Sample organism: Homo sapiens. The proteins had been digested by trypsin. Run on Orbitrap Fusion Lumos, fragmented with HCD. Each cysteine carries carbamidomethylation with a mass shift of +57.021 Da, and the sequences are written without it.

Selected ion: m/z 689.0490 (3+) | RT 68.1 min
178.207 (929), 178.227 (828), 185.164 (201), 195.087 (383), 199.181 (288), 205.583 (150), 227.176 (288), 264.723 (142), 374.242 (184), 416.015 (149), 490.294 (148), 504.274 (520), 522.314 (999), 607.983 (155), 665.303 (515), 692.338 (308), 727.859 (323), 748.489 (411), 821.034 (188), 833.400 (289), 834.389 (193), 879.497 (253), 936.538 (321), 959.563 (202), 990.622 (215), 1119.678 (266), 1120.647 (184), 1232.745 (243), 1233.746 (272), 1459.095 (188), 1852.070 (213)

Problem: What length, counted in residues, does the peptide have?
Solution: Number of residues: 17.

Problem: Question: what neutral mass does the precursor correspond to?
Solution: Applying (m/z − 1.00728) × 3 yields 2064.125 Da.

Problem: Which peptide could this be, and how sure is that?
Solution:
1) GHLENNPALEK[+114.0429]LLPHIR (99%)

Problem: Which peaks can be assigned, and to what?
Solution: 522.314 y4, 748.489 y6, 990.622 y7, 1119.678 y8, 1232.745 y9, 879.497 y14++, 195.087 b2, 665.303 b6, 833.400 b8, 1233.746 y9 13C

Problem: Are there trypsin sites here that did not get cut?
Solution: It has none.

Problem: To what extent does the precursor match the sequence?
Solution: Error in ppm: +1.1 (calculated m/z 689.0482).

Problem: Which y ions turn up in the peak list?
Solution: y4, y6, y7, y8, y9 and y14.